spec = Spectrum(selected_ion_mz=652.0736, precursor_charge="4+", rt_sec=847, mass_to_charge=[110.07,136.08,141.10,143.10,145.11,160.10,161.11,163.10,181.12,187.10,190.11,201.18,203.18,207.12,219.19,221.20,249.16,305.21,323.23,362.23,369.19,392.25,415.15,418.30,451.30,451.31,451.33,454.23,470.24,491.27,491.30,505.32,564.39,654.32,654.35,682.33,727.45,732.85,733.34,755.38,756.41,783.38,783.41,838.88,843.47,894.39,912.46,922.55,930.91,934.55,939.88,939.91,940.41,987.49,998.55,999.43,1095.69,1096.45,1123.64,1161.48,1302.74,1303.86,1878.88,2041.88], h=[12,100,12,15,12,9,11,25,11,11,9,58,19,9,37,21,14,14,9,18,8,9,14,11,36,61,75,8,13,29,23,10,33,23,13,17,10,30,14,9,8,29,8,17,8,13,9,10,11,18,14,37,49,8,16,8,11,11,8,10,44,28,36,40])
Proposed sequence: (itraq8)-GEYEPSERPDPDSDYIK(itraq8) - firm, 99%
Mods: an iTRAQ 8-plex tag on the N-terminus and an iTRAQ 8-plex tag on K17; Chemical formula: C100[13C]14H173N27[15N]2O40; Calculated monoisotopic mass: 2604.2805 Da; Error: -5.8 ppm; Intensity explained: 37%; Bond coverage: 10 of 16; Residues the ladder does not order: P5-E7, R8-D10, P11-D12, S13-D14
Matched peaks: Y immonium at 136.08, y1 at 451.31, b14^2+ iso1 at 940.41, b15 at 2041.88, b14^2+ at 939.91, y2 at 564.39, b10^2+ at 732.85, b4 at 783.38, b2 at 491.27, b1 at 362.23, b12^2+ at 838.88, b3 at 654.35, b14-H2O^2+ at 930.91, y3 at 727.45, y10^2+ at 755.38

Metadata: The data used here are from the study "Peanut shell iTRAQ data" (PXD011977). Sample source (organism): Arachis hypogaea. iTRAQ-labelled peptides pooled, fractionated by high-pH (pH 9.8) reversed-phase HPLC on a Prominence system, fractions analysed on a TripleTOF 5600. Conditions of this sample: run type: fraction series; material: shell; extract: high-pH reversed-phase peptide fraction; itraq channels: mixed treatment conditions. The digest was prepared with trypsin. Analysis was carried out on TripleTOF 5600.